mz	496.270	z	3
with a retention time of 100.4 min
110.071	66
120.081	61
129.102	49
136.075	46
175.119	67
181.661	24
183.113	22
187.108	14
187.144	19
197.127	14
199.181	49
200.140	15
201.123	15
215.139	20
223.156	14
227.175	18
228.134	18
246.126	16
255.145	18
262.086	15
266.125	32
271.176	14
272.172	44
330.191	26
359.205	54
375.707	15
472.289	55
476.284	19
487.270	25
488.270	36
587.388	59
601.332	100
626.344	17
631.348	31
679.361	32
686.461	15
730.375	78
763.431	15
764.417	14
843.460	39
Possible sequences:
1. LLGVTC[Carbamidomethyl]LEELSPR, probability 0.99
Modifications: carbamidomethylation on C6 | Elemental formula: C64H111N17O21S | Theoretical neutral mass: 1485.7861 Da | Cleavages seen: 8 of 12 | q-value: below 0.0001 | Observed mass: 1485.788 Da | Order not fixed by the main ion series: G3-C6
What each peak is:
175.119 y1
272.172 y2
359.205 y3
472.289 y4
601.332 y5
730.375 y6
843.460 y7
227.175 b2
255.145 y2-17
228.134 y4-17(2+)
199.181 a2
183.113 int. VT-18
201.123 int. VT
262.086 int. TC[Carbamidomethyl]

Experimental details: Sample species: Mycobacterium tuberculosis H37Rv. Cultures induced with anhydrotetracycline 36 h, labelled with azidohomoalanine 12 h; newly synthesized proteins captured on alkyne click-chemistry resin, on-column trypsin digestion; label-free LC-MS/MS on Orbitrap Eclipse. The protease here was trypsin. Measured on Orbitrap Eclipse.